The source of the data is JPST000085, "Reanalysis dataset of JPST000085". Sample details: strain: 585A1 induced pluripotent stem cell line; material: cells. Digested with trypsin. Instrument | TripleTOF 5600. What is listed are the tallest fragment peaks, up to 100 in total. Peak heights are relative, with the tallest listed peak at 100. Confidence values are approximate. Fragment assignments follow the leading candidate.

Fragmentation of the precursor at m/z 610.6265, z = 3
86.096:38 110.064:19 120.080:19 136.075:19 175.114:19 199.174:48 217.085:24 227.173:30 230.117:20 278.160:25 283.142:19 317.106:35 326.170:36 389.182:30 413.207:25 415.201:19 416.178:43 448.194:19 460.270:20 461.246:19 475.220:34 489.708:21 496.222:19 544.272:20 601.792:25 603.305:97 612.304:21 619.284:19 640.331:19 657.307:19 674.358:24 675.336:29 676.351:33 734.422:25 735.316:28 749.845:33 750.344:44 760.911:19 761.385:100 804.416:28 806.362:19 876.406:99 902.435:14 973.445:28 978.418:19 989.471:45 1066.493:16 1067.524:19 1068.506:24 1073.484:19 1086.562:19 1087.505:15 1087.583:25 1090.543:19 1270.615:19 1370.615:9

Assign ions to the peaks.
y5 603.305; y6 +A 674.358; y7 +S 761.385; y8 +D 876.406; y9 +L 989.471; y10 +P 1086.562; b3 +NSD 317.106; b4 +V 416.178; b6 +LQ 657.307; int. PLD 326.170; int. SPLD 413.207; imm. L/I 86.096

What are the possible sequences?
{"NSDVLQSPLDSAARDEL": "very strong, 99%"}